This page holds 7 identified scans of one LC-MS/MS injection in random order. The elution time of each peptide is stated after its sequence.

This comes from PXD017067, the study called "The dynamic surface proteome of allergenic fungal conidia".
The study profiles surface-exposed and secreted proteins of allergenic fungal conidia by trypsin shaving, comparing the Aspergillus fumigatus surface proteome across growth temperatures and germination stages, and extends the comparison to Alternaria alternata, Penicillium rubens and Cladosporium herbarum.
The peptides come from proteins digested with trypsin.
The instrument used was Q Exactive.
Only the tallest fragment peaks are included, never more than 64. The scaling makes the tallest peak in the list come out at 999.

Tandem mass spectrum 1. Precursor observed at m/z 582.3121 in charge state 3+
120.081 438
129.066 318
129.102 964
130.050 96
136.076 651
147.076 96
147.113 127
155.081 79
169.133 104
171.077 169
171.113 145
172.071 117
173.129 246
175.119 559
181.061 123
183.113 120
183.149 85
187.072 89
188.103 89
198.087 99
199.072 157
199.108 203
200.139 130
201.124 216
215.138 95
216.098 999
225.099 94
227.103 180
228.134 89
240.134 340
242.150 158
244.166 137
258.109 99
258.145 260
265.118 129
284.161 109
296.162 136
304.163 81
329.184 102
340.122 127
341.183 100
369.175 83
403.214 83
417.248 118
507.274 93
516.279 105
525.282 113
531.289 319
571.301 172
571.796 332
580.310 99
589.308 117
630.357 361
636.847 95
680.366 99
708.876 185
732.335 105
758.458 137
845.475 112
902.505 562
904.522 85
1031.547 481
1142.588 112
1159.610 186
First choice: TNLGSLQEGSKVNLER (99%)
Fragment assignments:
* 175.119 = y1
* 304.163 = y2
* 417.248 = y3
* 531.289 = y4
* 630.357 = y5
* 758.458 = y6
* 845.475 = y7
* 902.505 = y8
* 1031.547 = y9
* 516.279 = y9++
* 1159.610 = y10
* 580.310 = y10++
* 636.847 = y11++
* 680.366 = y12++
* 708.876 = y13++
* 216.098 = b2
* 329.184 = b3
* 507.274 = y9-H2O++
* 1142.588 = y10-NH3
* 571.301 = y10-H2O++
* 571.796 = y10-NH3++
* 198.087 = b2-H2O
* 199.072 = b2-NH3
* 369.175 = b4-NH3
* 188.103 = a2
* 171.113 = internal LG
* 173.129 = internal SL-CO
* 183.113 = internal SL-H2O
* 187.072 = internal EG
* 200.139 = internal NL-CO
* 201.124 = internal SL
* 228.134 = internal NL
* 240.134 = internal LGS-H2O
* 242.150 = internal LQ
* 258.109 = internal QE
* 258.145 = internal LGS
Elution time: 23.8 minutes

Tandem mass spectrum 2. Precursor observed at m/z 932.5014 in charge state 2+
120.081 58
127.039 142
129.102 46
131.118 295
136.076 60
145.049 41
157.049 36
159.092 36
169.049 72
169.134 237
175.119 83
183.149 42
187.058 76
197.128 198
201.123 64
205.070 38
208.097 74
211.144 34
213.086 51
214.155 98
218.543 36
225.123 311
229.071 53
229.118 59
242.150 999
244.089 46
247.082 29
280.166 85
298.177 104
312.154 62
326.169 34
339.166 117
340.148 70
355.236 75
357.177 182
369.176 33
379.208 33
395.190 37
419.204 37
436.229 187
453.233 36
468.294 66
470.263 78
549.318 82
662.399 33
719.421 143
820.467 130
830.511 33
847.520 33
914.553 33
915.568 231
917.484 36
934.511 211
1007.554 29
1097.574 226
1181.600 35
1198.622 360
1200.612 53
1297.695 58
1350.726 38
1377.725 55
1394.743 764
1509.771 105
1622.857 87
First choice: IQLDPVTYNTGLIGGFR (99%)
Fragment assignments:
* 175.119 = y1
* 379.208 = y3
* 436.229 = y4
* 549.318 = y5
* 662.399 = y6
* 719.421 = y7
* 820.467 = y8
* 934.511 = y9
* 1097.574 = y10
* 1198.622 = y11
* 1297.695 = y12
* 1394.743 = y13
* 1509.771 = y14
* 1622.857 = y15
* 242.150 = b2
* 355.236 = b3
* 470.263 = b4
* 419.204 = y4-NH3
* 917.484 = y9-NH3
* 1181.600 = y11-NH3
* 1377.725 = y13-NH3
* 225.123 = b2-NH3
* 453.233 = b4-NH3
* 214.155 = a2
* 169.134 = internal PV-CO
* 197.128 = internal PV
* 201.123 = internal VT
* 213.086 = internal DP
* 229.118 = internal LD
* 280.166 = internal PVT-H2O
* 298.177 = internal PVT
* 312.154 = internal DPV
* 326.169 = internal LDP
* 357.177 = internal QLD
* 120.081 = imm. F
* 136.076 = imm. Y
Elution time: 46.5 minutes

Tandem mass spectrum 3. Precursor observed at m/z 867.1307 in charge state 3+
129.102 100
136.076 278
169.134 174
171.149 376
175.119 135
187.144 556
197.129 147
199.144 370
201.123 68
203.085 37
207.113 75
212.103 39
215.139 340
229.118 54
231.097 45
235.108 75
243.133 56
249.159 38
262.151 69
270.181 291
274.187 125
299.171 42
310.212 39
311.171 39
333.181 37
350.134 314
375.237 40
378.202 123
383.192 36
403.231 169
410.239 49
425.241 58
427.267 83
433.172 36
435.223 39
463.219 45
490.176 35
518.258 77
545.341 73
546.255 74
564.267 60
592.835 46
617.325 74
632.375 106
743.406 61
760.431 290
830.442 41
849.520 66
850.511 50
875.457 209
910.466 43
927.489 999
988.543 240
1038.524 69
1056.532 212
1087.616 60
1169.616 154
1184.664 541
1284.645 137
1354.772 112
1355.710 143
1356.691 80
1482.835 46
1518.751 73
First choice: VVAMTESGDVKQGLPVLDQSGLISR (99%)
Fragment assignments:
* 175.119 = y1
* 262.151 = y2
* 375.237 = y3
* 545.341 = y5
* 632.375 = y6
* 760.431 = y7
* 875.457 = y8
* 988.543 = y9
* 1087.616 = y10
* 1184.664 = y11
* 592.835 = y11++
* 1354.772 = y13
* 1482.835 = y14
* 199.144 = b2
* 270.181 = b3
* 1056.532 = b21++
* 1169.616 = b23++
* 743.406 = y7-NH3
* 171.149 = a2
* 169.134 = internal PV-CO
* 197.129 = internal PV
* 201.123 = internal IS
* 203.085 = internal AM
* 229.118 = internal LD
* 231.097 = internal TE
* 299.171 = internal QGL
* 310.212 = internal LPV
* 425.241 = internal PVLD
* 427.267 = internal KQGL
* 433.172 = internal AMTE
Elution time: 41.0 minutes

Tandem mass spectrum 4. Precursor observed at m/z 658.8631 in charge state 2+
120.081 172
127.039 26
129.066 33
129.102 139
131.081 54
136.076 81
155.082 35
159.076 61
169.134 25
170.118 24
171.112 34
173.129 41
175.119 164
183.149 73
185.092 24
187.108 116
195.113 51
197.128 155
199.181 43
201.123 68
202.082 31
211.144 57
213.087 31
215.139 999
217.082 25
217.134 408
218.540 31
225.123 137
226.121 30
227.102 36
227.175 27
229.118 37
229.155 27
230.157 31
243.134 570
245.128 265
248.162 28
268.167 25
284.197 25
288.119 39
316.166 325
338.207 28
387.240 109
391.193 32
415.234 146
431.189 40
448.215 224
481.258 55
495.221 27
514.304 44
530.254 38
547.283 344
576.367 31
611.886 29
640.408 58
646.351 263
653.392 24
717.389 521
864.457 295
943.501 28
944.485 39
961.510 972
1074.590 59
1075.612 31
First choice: ELLPFAVVGSER (99%)
Fragment assignments:
* 175.119 = y1
* 391.193 = y3
* 448.215 = y4
* 547.283 = y5
* 646.351 = y6
* 717.389 = y7
* 864.457 = y8
* 961.510 = y9
* 481.258 = y9++
* 1074.590 = y10
* 243.134 = b2
* 431.189 = y4-NH3
* 530.254 = y5-NH3
* 943.501 = y9-H2O
* 944.485 = y9-NH3
* 225.123 = b2-H2O
* 338.207 = b3-H2O
* 215.139 = a2
* 171.112 = internal AV
* 183.149 = internal LP-CO
* 199.181 = internal LL-CO
* 211.144 = internal LP
* 217.082 = internal SE
* 217.134 = internal PF-CO
* 227.175 = internal LL
* 245.128 = internal PF
* 316.166 = internal PFA
* 415.234 = internal PFAV
* 514.304 = internal PFAVV
* 120.081 = imm. F
Elution time: 44.3 minutes

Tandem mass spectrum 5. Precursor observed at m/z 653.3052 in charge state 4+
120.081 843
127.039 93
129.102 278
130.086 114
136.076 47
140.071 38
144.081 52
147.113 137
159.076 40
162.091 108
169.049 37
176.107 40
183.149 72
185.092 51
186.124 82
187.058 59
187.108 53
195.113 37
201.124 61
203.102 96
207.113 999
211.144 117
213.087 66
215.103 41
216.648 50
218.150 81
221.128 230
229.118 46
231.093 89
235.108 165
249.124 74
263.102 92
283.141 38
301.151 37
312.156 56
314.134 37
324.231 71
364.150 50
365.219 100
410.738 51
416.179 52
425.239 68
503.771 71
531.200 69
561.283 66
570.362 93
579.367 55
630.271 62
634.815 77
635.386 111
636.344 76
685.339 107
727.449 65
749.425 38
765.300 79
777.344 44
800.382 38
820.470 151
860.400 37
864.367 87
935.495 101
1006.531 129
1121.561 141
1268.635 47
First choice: SFDDGKDVFTETFDADAIRDFAK (99%)
Fragment assignments:
* 147.113 = y1
* 218.150 = y2
* 365.219 = y3
* 636.344 = y5
* 749.425 = y6
* 820.470 = y7
* 410.738 = y7++
* 935.495 = y8
* 1006.531 = y9
* 503.771 = y9++
* 1121.561 = y10
* 561.283 = y10++
* 1268.635 = y11
* 634.815 = y11++
* 685.339 = y12++
* 800.382 = y14++
* 235.108 = b2
* 765.300 = b7
* 864.367 = b8
* 129.102 = y1-H2O
* 130.086 = y1-NH3
* 201.124 = y2-NH3
* 207.113 = a2
* 186.124 = internal GK
* 187.108 = internal DV-CO
* 215.103 = internal DV
* 221.128 = internal FT-CO
* 249.124 = internal FT
* 263.102 = internal FD
* 301.151 = internal DGK
* 364.150 = internal TFD
* 416.179 = internal DDGK
* 120.081 = imm. F
Elution time: 45.0 minutes

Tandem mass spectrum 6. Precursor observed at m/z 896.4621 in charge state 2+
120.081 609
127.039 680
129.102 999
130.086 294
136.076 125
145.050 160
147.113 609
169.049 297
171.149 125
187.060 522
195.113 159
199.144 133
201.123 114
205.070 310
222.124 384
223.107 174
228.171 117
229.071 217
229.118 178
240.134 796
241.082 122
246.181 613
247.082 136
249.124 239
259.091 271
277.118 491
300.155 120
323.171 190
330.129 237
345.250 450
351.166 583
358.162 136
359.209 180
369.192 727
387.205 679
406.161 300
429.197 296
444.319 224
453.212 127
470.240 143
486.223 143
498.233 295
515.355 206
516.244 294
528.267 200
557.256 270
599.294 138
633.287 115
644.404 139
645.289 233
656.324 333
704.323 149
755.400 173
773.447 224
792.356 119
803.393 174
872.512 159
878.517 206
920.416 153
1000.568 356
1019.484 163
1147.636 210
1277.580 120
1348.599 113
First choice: [-17.0265]-QKFEEFGAVEEAVVVK (99%)
Fragment assignments:
* 147.113 = y1
* 246.181 = y2
* 345.250 = y3
* 444.319 = y4
* 515.355 = y5
* 644.404 = y6
* 773.447 = y7
* 872.512 = y8
* 1000.568 = y10
* 1147.636 = y11
* 240.134 = b2
* 387.205 = b3
* 516.244 = b4
* 645.289 = b5
* 792.356 = b6
* 920.416 = b8
* 1019.484 = b9
* 1277.580 = b11
* 1348.599 = b12
* 129.102 = y1-H2O
* 130.086 = y1-NH3
* 228.171 = y2-H2O
* 222.124 = b2-H2O
* 223.107 = b2-NH3
* 369.192 = b3-H2O
* 498.233 = b4-H2O
* 359.209 = a3
* 171.149 = internal VV-CO
* 199.144 = internal VV
* 201.123 = internal VE-CO
* 229.118 = internal VE
* 241.082 = internal EE-H2O
* 249.124 = internal FE-CO
* 259.091 = internal EE
* 277.118 = internal FE
* 300.155 = internal AVE
* 330.129 = internal EEA
* 358.162 = internal VEE
* 406.161 = internal FEE
* 429.197 = internal AVEE
* 120.081 = imm. F
Elution time: 43.5 minutes

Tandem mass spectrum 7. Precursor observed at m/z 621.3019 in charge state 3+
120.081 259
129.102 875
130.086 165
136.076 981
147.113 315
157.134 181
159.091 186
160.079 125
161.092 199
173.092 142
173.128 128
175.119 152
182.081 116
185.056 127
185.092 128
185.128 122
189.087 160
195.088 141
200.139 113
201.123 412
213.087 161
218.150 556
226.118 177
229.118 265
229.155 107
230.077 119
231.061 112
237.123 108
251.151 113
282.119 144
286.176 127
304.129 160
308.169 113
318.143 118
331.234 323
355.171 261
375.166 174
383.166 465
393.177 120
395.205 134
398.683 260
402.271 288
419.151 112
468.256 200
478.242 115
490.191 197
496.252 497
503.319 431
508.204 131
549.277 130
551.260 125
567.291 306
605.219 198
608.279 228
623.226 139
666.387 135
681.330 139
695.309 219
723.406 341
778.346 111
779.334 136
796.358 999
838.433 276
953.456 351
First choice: TSGHLANDLDDGYTAIAK (99%)
Fragment assignments:
* 147.113 = y1
* 218.150 = y2
* 331.234 = y3
* 402.271 = y4
* 503.319 = y5
* 666.387 = y6
* 723.406 = y7
* 838.433 = y8
* 953.456 = y9
* 189.087 = b2
* 383.166 = b4
* 496.252 = b5
* 567.291 = b6
* 681.330 = b7
* 796.358 = b8
* 398.683 = b8++
* 129.102 = y1-H2O
* 130.086 = y1-NH3
* 200.139 = y2-H2O
* 201.123 = y2-NH3
* 478.242 = b5-H2O
* 549.277 = b6-H2O
* 778.346 = b8-H2O
* 779.334 = b8-NH3
* 161.092 = a2
* 355.171 = a4
* 468.256 = a5
* 157.134 = internal LA-CO
* 173.092 = internal TA
* 185.128 = internal LA
* 195.088 = internal GH
* 229.118 = internal DL
* 230.077 = internal ND
* 231.061 = internal DD
* 251.151 = internal HL
* 282.119 = internal SGH
* 286.176 = internal TAI
* 393.177 = internal GYTA
* 395.205 = internal SGHL
* 136.076 = imm. Y
Elution time: 28.4 minutes